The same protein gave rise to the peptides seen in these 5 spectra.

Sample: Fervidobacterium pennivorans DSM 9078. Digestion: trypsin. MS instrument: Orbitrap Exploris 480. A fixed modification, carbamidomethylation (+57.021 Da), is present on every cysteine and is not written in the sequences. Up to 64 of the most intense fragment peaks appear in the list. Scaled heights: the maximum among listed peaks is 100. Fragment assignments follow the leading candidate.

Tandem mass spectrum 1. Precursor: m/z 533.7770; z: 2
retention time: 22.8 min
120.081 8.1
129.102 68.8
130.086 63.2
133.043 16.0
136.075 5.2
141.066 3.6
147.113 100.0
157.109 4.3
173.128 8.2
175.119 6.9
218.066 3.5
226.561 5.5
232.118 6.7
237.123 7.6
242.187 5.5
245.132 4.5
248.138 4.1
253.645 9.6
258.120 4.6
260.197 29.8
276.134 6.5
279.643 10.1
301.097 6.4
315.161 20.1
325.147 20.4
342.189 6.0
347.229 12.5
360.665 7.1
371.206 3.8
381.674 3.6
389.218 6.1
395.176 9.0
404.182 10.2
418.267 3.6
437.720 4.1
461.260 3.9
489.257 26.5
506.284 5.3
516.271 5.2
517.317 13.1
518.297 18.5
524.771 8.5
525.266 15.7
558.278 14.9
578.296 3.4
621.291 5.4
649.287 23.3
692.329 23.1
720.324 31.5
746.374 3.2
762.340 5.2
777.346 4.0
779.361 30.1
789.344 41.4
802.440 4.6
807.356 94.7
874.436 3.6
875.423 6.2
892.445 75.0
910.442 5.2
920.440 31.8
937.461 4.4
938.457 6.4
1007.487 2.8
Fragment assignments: 147.11: y1 | 807.36: b8 | 892.45: a9 | 129.10: y1-H2O | 130.09: y1-NH3 | 789.34: b8-H2O | 920.44: b9 | 720.32: b7 | 779.36: a8 | 260.20: y2 | 489.26: b5 | 649.29: b6 | 692.33: a7 | 325.15: b6++ | 133.04: immonium C(cam) | 525.27: precursor-NH3++ | 347.23: y3 | 404.18: b8++ | 395.18: b8-H2O++ | 524.77: precursor-H2O++ | 120.08: immonium F | 360.67: b7++ | 276.13: internal GAF | 342.19: b4 | 242.19: y2-H2O | 621.29: a6 | 910.44: y9 | 245.13: b5++ | 461.26: a5 | 418.27: y4 | 578.30: y5
Top hit: RGGAFCASIK
Conf.: 0.99

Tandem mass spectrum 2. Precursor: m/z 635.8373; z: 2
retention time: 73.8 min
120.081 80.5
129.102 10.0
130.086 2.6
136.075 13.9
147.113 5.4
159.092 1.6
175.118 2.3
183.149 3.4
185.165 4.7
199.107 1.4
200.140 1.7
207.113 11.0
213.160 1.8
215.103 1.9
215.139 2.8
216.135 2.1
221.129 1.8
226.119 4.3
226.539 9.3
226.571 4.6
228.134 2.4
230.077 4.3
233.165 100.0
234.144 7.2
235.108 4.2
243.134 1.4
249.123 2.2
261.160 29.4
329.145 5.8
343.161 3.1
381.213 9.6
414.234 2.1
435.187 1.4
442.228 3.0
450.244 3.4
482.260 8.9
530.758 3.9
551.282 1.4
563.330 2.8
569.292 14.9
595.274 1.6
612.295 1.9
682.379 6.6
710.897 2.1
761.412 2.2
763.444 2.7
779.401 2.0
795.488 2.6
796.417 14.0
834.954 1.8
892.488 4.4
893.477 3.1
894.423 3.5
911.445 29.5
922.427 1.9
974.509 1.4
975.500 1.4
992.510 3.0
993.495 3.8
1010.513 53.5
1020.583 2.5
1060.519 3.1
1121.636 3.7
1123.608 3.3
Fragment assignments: 233.17: a2 | 120.08: immonium F | 1010.51: y9 | 911.45: y8 | 261.16: b2 | 569.29: y5 | 796.42: y7 | 129.10: y1-H2O | 381.21: y3 | 482.26: y4 | 234.14: y2 | 682.38: y6 | 329.15: internal VDN | 147.11: y1 | 185.17: internal IV-CO | 230.08: internal DN | 993.50: y9-NH3 | 894.42: y8-NH3 | 343.16: internal DNL | 992.51: y9-H2O | 442.23: internal IVDN | 130.09: y1-NH3 | 228.13: internal NL | 249.12: internal TF | 216.14: y2-H2O | 215.10: internal VD | 221.13: internal TF-CO | 213.16: internal IV | 200.14: internal NL-CO | 551.28: y5-H2O
Top hit: FIVDNLSTFSK
Conf.: 0.99
Apparently also in the isolation window: AYFTGEITKETVIGFAR/3 at m/z 635.00, with 175.12: y1 | 235.11: b2 | 450.24: y4 | 563.33: y5 | 763.44: y7 | 892.49: y8 | 1020.58: y9 | 1121.64: y10

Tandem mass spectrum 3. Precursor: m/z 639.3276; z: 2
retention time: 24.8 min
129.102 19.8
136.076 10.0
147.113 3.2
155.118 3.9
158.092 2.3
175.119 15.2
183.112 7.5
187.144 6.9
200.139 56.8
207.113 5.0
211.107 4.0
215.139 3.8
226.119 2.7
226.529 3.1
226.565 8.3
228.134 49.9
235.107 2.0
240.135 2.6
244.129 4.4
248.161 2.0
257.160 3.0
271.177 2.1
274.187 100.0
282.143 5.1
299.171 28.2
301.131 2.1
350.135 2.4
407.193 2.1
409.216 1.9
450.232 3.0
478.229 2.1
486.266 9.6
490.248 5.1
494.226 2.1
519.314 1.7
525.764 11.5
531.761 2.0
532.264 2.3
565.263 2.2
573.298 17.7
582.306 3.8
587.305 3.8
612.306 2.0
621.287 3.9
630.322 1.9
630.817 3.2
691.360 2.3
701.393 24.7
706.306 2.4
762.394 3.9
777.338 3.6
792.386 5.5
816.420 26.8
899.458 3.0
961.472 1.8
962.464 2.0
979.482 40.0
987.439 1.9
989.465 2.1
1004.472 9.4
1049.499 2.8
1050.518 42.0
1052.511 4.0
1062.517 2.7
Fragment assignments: 274.19: y2 | 200.14: a2 | 228.13: b2 | 1050.52: y9 | 979.48: y8 | 299.17: b3 | 816.42: y7 | 701.39: y6 | 573.30: y5 | 175.12: y1 | 525.76: y9++ | 136.08: immonium Y | 486.27: y4 | 1004.47: b9 | 792.39: b7 | 282.14: b3-NH3 | 490.25: y8++ | 207.11: internal AY-CO | 244.13: internal DK | 211.11: b2-NH3 | 582.31: y10++ | 630.82: precursor-NH3++ | 257.16: y2-NH3 | 350.14: internal AYD | 158.09: y1-NH3 | 407.19: internal YDK | 494.23: b9-NH3++ | 271.18: a3 | 478.23: internal AYDK | 962.46: y8-NH3 | 235.11: internal AY | 987.44: b9-NH3 | 630.32: precursor-H2O++ | 961.47: y8-H2O
Top hit: NLAYDKSPDVR
Conf.: 0.99

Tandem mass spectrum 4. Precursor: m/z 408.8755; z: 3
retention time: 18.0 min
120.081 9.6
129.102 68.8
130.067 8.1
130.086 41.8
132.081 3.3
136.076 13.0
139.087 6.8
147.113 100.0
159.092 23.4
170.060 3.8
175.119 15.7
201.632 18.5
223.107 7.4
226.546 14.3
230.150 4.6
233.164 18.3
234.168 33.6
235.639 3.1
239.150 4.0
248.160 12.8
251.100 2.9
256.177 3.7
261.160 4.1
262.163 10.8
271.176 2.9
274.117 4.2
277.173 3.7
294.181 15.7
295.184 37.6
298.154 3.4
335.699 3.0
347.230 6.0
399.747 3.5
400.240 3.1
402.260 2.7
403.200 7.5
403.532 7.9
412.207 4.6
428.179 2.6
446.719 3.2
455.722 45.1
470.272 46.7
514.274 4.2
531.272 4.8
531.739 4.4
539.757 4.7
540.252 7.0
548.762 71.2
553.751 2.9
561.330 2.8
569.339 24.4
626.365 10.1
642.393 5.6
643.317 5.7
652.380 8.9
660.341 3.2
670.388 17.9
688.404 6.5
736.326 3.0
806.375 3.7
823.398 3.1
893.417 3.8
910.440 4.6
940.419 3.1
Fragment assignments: 548.76: y8++ | 455.72: y7++ | 159.09: immonium W | 201.63: y3++ | 175.12: y1 | 136.08: immonium Y | 403.53: precursor-NH3+++ isotope | 403.20: precursor-NH3+++ | 540.25: y8-NH3++ | 643.32: y5-NH3 | 539.76: y8-H2O++ | 412.21: y6++ | 910.44: y7 | 514.27: y4-NH3 | 893.42: y7-NH3 | 806.38: y6-NH3 | 298.15: b2-NH3 | 660.34: y5 | 446.72: y7-H2O++ | 823.40: y6 | 402.26: y3
Top hit: KWSYEEARR
Conf.: 0.99

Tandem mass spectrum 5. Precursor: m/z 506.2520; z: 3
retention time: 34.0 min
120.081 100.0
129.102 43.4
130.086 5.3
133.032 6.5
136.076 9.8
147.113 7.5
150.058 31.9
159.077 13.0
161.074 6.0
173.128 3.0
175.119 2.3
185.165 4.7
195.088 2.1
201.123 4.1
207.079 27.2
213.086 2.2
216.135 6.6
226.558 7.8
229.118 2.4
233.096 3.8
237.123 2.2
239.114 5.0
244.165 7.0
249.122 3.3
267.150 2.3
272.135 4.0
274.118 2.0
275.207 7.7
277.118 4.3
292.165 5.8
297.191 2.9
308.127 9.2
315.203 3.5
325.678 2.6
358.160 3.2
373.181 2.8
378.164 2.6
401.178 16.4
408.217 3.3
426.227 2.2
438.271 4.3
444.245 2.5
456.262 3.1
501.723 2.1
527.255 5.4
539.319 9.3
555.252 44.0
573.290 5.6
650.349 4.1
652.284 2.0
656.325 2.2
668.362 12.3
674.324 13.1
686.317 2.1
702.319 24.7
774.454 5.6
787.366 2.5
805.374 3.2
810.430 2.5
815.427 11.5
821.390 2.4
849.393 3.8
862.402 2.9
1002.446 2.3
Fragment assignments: 120.08: immonium F | 555.25: b5 | 129.10: y1-H2O | 702.32: b6 | 401.18: b3 | 674.32: a6 | 668.36: y5 | 815.43: y6 | 136.08: immonium Y | 539.32: y4 | 275.21: y2 | 147.11: y1 | 292.17: internal YK | 527.26: a5 | 130.09: y1-NH3 | 438.27: y3 | 277.12: internal FE | 650.35: y5-H2O | 272.14: b2 | 849.39: b7 | 408.22: y6++ | 249.12: internal FE-CO | 373.18: a3 | 325.68: y5-H2O++ | 378.16: internal FET | 821.39: a7
Top hit: RDEPGFFETYKK
Conf.: 0.99

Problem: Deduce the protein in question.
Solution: Oligoendopeptidase, pepF/M3 family (Ferpe_1906, H9UEL2).

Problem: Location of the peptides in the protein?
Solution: NLAYDKSPDVR (192-202), KWSYEEARR (304-312), FIVDNLSTFSK (313-323), RGGAFCASIK (347-356), RDEPGFFETYKK (530-541).

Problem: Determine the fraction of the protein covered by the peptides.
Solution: The peptides cover 53 of the 585 residues, i.e. 9%.